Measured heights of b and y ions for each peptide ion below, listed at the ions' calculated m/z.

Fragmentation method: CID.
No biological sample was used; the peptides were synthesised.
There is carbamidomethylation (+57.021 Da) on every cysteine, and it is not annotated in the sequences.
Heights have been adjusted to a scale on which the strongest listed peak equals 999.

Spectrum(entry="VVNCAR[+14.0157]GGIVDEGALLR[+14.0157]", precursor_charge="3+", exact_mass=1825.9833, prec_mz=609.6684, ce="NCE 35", masses=np.array([814.930,543.361,787.431,471.253,520.787,578.301,642.375,886.499,672.404,941.499,544.255,443.753,706.851,415.303,763.393,486.340,302.219,677.894,819.935,671.333,757.909,864.465,199.144,714.372,1040.567,828.414,189.135,394.219,414.711,500.295,528.806,313.187,473.218,557.317]), heights=np.array([999,430,380,320,310,240,180,180,160,150,130,120,120,110,100,80,70,70,70,60,50,50,40,40,40,30,20,20,20,20,20,10,10,10]), annotation=["y15 2+","y5","y7","b9 2+","b10 2+","b11 2+","y12 2+","y8","y6","b9","b5","y8 2+","b14 2+","y3","b15 2+","y4","y2","y13 2+","b16 2+","b13 2+","y14 2+","y16 2+","b2","b6","b10","b8","y1","y7 2+","b8 2+","y9 2+","y10 2+","b3","b4","y11 2+"])

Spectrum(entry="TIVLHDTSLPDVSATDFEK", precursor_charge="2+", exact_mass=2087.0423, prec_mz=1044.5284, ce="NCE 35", masses=np.array([1108.516,980.541,831.386,1524.706,797.368,896.436,1409.679,887.928,937.463,1221.600,1661.765,1192.621,1291.689,1308.632,679.377,710.336,780.425,867.457,564.350,1011.463,423.224,639.298,971.476,762.857,1665.833,554.761,994.005,427.292,538.251,833.420,1378.721,1449.758,539.301,596.814,1941.944,314.207,611.304,654.820,689.864,725.383,906.954,1077.594,1550.806,1774.849,646.348,705.343,775.907,1812.901]), heights=np.array([999,490,310,270,260,250,230,220,200,170,170,150,150,150,140,140,140,130,100,90,80,70,70,60,60,50,50,40,40,40,40,40,30,30,30,20,20,20,20,20,20,20,20,20,10,10,10,10]), annotation=["y10","b9","y15 2+","y14","y7","y8","y13","y16 2+","y17 2+","y11","y15","b11","b12","y12","b6","y6","b7","b8","b5","y9","y3","y5","b18 2+","y14 2+","b16","y10 2+","y18 2+","b4","y4","b16 2+","b13","b14","b10 2+","b11 2+","b18","b3","y11 2+","y12 2+","b13 2+","b14 2+","b17 2+","b10","b15","y16","b12 2+","y13 2+","b15 2+","b17"])

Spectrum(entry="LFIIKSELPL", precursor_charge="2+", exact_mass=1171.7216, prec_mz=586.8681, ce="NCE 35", masses=np.array([944.582,912.576,229.155,799.492,261.160,686.408,374.244,521.321,487.328,456.792,831.497,558.313,342.239,530.326,472.794,471.281,615.423,702.455,1059.645]), heights=np.array([999,639,460,390,260,250,160,130,120,110,110,100,80,60,50,30,30,20,20]), annotation=["b8","y8","y2","y7","b2","y6","b3","b9 2+","b4","y8 2+","b7","y5","y3","y9 2+","b8 2+","y4","b5","b6","y9"])

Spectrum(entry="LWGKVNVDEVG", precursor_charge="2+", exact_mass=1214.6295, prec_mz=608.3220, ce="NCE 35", masses=np.array([570.806,916.473,1041.536,521.272,797.467,300.171,584.355,456.751,485.287,551.780,912.494,698.398,419.177,518.246,731.357,175.108,304.150,357.192,632.289,859.452,1102.553,399.237]), heights=np.array([999,519,509,500,280,210,100,90,90,90,90,80,60,30,30,20,20,20,20,20,20,10]), annotation=["b10 2+","y9","b9","b9 2+","b7","b2","b5","b8 2+","b4","y10 2+","b8","b6","y4","y5","y7","y2","y3","b3","y6","y8","y10","b7 2+"])

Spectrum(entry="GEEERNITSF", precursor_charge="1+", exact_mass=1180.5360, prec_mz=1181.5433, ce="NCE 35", masses=np.array([866.437,995.479,737.394,601.258,1016.464,715.301,828.385,929.432,581.293,354.166]), heights=np.array([999,709,440,220,150,100,100,40,20,10]), annotation=["y7","y8","y6","b5","b9","b6","b7","b8","y5","y3"])

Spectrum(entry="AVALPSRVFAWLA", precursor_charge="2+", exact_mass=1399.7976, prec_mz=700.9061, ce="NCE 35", masses=np.array([656.382,599.840,1198.673,1046.578,1012.594,607.324,941.557,794.488,389.218,355.234,242.150,460.255,580.335,203.139,523.793,615.853,665.388]), heights=np.array([999,729,200,180,160,150,110,60,50,40,30,30,30,20,20,20,10]), annotation=["b12 2+","b11 2+","b11","y9","b10","y5","b9","b8","y3","b4","b3","y4","y10 2+","y2","y9 2+","y11 2+","y12 2+"])

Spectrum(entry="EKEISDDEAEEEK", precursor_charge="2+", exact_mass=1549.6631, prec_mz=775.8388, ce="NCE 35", masses=np.array([1051.406,1164.490,1293.533,849.347,734.320,964.374,711.318,482.691,387.187,1275.522,702.330,605.278,817.357,500.271,258.145,534.241,1146.480,276.155,1404.565,405.198,946.400,587.304,647.270,1017.437]), heights=np.array([999,426,386,293,266,240,226,186,160,146,120,107,107,93,80,67,67,53,53,40,40,27,27,13]), annotation=["y9","y10","y11","y7","y6","y8","y12 2+","y8 2+","b3","b11","b6","y5","b7","b4","b2","y4","b10","y2","b12","y3","b8","b5","y11 2+","b9"])

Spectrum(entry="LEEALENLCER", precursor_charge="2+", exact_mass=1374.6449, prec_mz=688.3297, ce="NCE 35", masses=np.array([820.362,464.192,933.446,1004.483,1133.526,556.298,567.266,577.276,691.319,443.214,912.467,243.134,372.177,304.162,799.383,1201.541,1072.498,467.227,631.788,410.685]), heights=np.array([999,579,450,300,300,260,250,250,220,210,190,180,130,90,80,60,50,40,20,10]), annotation=["y6","y3","y7","y8","y9","b5","y9 2+","y4","y5","b4","b8","b2","b3","y2","b7","b10","b9","y7 2+","y10 2+","y6 2+"])

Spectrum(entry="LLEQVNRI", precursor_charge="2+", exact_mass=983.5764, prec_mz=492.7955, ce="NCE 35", masses=np.array([379.711,758.416,427.248,484.277,402.246,227.175,436.253,629.373,501.314,288.203,583.345,356.218,853.489,871.500,697.388,315.190]), heights=np.array([999,999,749,735,588,441,426,411,323,309,206,162,103,73,59,15]), annotation=["y6 2+","y6","b7 2+","b4","y3","b2","y7 2+","y5","y4","y2","b5","b3","b7","y7","b6","y5 2+"])